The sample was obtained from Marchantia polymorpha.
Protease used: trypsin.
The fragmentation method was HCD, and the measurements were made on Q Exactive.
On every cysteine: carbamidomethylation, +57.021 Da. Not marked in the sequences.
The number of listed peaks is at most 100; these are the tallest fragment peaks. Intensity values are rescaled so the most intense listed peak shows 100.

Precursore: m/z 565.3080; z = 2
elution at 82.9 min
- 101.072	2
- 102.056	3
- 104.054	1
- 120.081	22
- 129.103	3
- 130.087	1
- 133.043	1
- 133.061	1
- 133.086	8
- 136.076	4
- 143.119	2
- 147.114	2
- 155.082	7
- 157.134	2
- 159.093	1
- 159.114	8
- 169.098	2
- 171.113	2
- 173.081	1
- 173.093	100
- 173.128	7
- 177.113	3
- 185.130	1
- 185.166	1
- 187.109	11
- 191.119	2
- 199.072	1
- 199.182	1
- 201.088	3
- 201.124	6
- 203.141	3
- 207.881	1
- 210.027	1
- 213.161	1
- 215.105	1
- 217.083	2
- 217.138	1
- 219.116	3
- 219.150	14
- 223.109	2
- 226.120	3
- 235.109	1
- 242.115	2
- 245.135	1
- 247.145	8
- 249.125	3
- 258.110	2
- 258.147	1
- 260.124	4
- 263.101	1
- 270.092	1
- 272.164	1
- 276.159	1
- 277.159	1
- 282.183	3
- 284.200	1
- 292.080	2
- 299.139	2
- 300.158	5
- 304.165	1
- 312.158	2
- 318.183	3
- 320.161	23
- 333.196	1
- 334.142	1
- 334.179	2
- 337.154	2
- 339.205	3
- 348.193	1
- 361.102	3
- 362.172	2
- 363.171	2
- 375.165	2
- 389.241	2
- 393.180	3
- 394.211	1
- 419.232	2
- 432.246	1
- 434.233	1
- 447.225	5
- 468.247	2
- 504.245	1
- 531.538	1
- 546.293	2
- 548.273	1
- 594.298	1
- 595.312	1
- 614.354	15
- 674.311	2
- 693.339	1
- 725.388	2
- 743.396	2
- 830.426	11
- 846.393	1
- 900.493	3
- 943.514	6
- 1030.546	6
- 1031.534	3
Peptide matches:
1. VSLSEPQLEK, 99%
Elemental formula: C49H84N12O18
Explained intensity: 20%
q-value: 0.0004
Neutral mass: 1128.601 Da
Fragment ions:
101.072,Q immonium
102.056,E immonium
129.103,y1-H2O
130.087,y1-NH3
147.114,y1
159.114,a2
169.098,b2-H2O
187.109,b2
258.147,y2-H2O
276.159,y2
282.183,b3-H2O
389.241,y3
595.312,b6-H2O
614.354,y5
725.388,y6-H2O
743.396,y6
830.426,y7
943.514,y8
1030.546,y9